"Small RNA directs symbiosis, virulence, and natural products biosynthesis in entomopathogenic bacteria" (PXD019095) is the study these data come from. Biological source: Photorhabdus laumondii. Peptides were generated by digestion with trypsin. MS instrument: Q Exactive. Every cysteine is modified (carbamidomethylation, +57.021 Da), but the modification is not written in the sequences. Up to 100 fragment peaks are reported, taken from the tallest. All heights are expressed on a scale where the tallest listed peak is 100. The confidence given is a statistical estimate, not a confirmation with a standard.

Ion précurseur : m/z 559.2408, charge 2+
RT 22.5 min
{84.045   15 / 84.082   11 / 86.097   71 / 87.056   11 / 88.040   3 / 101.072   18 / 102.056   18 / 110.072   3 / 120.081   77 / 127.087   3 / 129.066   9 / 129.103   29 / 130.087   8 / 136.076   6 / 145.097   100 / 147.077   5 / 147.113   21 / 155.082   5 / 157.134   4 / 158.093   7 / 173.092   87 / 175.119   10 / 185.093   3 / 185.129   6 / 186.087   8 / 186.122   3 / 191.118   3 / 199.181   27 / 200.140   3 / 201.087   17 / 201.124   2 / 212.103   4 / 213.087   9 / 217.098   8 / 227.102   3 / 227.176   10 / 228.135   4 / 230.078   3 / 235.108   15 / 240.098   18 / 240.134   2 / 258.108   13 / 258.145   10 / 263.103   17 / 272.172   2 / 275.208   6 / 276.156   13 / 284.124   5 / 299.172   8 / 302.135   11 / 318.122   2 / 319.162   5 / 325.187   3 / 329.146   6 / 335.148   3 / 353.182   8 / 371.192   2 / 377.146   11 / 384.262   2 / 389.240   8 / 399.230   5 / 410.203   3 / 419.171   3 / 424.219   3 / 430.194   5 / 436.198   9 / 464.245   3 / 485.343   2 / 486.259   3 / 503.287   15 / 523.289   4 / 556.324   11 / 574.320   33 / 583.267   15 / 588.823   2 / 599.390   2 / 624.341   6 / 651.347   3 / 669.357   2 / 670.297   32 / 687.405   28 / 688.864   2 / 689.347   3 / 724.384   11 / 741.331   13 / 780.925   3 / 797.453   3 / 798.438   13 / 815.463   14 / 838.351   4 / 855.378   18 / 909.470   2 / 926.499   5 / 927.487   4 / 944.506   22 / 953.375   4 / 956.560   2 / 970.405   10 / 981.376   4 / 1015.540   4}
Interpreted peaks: 175.119 [y1] | 335.148 [y2] | 436.198 [y3] | 583.267 [y4] | 670.297 [y5] | 741.331 [y6] | 855.378 [y7] | 970.405 [y8] | 263.103 [b2] | 377.146 [b3] | 158.093 [y1-17] | 318.122 [y2-17] | 419.171 [y3-17] | 838.351 [y7-17] | 953.375 [y8-17] | 235.108 [a2] | 87.056 [N immonium] | 88.040 [D immonium] | 120.081 [F immonium]
Possible sequences:
#1 FDNASFTCR (99%)
Modifications: only the fixed ones
Formula: C47H68N14O16S
Precursor error: +1.1 ppm
Explained intensity: 23%
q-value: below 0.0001
Source protein: Polyamine aminopropyltransferase (speE, Q7N892)
Taxon: Photorhabdus laumondii
Observed mass: 1116.467 Da
Stretches of unproven order: none
Further peaks fit a co-eluting peptide: TAEQLANIEK, charge 2, m/z 558.80; its peaks: 147.113 [y1] | 173.092 [b2] | 276.156 [y2] | 302.135 [b3] | 389.240 [y3] | 430.194 [b4] | 503.287 [y4] | 574.320 [y5] | 687.405 [y6] | 815.463 [y7] | 944.506 [y8] | 1015.540 [y9]